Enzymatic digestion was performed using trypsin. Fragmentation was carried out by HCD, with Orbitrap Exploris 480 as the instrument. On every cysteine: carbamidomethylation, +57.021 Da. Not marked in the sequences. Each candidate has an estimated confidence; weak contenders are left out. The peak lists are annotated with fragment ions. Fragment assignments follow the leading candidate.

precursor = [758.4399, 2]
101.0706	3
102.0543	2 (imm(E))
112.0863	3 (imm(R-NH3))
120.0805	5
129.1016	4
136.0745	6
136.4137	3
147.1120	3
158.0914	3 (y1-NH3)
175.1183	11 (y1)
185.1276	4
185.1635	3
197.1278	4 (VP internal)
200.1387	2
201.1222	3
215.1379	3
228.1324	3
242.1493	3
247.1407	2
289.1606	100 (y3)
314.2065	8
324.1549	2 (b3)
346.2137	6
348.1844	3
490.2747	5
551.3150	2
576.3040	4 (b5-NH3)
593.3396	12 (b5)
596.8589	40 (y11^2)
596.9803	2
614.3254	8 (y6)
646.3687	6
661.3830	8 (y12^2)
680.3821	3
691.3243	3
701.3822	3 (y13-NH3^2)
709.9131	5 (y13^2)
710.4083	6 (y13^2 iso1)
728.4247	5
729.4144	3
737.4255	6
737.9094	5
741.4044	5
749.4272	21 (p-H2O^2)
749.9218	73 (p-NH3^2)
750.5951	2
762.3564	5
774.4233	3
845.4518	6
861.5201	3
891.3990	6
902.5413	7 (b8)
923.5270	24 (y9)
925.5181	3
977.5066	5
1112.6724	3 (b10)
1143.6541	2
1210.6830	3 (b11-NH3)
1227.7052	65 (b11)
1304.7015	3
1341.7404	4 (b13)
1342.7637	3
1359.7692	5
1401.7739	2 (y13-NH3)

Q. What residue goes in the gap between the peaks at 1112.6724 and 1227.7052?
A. It works out to 115.0328, which fits aspartate (D) (residue mass 115.0269).

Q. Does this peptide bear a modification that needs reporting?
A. No, none.

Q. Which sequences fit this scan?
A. PPELRPLVPLDGGR
Chance of being right: 99%

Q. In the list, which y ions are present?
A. y1, y3, y6, y9, y11, y12 and y13.